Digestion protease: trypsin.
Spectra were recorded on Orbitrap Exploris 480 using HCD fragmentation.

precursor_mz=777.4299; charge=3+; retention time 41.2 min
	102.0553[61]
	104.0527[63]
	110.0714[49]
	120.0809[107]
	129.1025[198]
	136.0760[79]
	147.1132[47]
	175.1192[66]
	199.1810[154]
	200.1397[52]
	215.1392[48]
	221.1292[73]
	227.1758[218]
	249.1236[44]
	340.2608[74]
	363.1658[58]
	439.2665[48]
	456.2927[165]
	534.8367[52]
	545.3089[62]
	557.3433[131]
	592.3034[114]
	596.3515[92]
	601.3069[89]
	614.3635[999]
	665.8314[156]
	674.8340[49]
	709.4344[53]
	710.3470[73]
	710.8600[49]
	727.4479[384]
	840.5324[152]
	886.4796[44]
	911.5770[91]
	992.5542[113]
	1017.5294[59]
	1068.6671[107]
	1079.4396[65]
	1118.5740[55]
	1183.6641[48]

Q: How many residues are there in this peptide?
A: Peptide length = 22 residues.

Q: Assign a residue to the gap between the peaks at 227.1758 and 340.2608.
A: Peak-to-peak difference 113.0850; matches leucine or isoleucine (L/I), residue mass 113.0841.

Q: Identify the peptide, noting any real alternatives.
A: ILITDTQTMTTEAALLGTPALR
Certainty: 0.85
Also possible: ILITDTQTMTTEAAILGTPALR (prob. 0.15)
The I/L forms fit the peaks equally well.

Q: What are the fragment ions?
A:
m/z 102.0553: E immonium
m/z 104.0527: M immonium
m/z 175.1192: y1
m/z 199.1810: a2
m/z 215.1392: IT internal
m/z 227.1758: b2
m/z 340.2608: b3
m/z 439.2665: y4-NH3
m/z 456.2927: y4
m/z 557.3433: y5
m/z 596.3515: y6-H2O
m/z 614.3635: y6
m/z 709.4344: y7-H2O
m/z 727.4479: y7
m/z 840.5324: y8
m/z 911.5770: y9
m/z 1017.5294: b9
m/z 1118.5740: b10

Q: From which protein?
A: Conserved hypothetical archaeal protein (MMP0358, Q6M0B3, Methanococcus maripaludis), residues 252 to 273.